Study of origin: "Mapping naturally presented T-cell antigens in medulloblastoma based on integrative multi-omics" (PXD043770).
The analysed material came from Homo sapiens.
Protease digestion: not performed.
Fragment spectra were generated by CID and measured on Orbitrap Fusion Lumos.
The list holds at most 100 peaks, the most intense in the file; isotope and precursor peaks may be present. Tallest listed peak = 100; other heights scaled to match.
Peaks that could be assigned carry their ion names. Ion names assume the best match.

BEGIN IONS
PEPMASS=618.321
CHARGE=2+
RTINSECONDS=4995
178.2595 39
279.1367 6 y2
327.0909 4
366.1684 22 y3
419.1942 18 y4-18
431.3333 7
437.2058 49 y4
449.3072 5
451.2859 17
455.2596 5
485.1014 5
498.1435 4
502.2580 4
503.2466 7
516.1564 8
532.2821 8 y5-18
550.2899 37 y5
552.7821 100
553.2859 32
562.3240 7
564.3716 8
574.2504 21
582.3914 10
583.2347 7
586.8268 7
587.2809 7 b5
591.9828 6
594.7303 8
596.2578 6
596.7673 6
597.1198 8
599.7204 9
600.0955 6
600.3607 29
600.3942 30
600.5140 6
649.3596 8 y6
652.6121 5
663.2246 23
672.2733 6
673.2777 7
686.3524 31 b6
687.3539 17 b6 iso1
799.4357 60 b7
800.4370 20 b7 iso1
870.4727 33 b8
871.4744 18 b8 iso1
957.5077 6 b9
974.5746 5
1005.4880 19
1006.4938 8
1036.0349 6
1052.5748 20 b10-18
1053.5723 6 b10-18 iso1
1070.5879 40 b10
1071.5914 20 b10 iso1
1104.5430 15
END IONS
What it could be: {"FPDNIVIASIM(+15.99)": 0.99}
Monoisotopic mass: 1234.6268 Da; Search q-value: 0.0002; Protein match: Dihydropyrimidine dehydrogenase [NADP(+)] (DPYD, Q12882); Position in protein: 632-642; Protein's organism: Homo sapiens; Order not fixed by the main ion series: F1-I5